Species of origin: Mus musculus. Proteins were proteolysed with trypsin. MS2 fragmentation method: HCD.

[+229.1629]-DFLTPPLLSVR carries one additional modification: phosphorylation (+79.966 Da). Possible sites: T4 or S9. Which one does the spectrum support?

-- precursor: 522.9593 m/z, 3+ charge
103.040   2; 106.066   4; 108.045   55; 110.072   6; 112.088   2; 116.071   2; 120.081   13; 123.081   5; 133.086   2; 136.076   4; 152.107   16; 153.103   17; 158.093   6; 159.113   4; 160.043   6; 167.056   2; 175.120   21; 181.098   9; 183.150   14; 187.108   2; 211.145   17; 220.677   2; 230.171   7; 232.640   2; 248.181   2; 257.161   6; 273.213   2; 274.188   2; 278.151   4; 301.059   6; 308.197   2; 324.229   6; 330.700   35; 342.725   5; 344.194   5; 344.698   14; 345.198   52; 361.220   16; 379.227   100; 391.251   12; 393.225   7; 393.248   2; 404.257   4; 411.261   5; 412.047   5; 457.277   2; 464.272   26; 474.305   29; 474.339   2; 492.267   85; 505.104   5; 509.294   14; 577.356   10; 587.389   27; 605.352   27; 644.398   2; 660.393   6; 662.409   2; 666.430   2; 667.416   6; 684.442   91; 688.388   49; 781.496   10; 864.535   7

y4 at 474.305, y5 at 587.389 and y6 at 684.442 can be explained by T4 but not by S9. Modification site T4, peptide [+229.1629]-DFLT[+79.9663]PPLLSVR.

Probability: 99%
Assignments: 112.088 (imm R-NH3), 120.081 (imm F), 158.093 (y1-NH3), 159.113 (SV-CO internal), 175.120 (y1), 183.150 (PL-CO internal), 187.108 (SV internal), 211.145 (PL internal), 230.171 (whole tag), 257.161 (y2-NH3), 274.188 (y2), 308.197 (PPL internal), 324.229 (PLL internal), 342.725 (y6 2+), 344.194 (y3-NH3), 345.198 (b1), 361.220 (y3), 391.251 (y7 2+), 411.261 (PLLS internal), 457.277 (y4-NH3), 464.272 (a2), 474.305 (y4), 492.267 (b2), 577.356 (a3), 587.389 (y5), 605.352 (b3), 666.430 (y6-H2O), 667.416 (y6-NH3), 684.442 (y6), 688.388 (b4-H3PO4), 781.496 (y7), 864.535 (y8-H3PO4)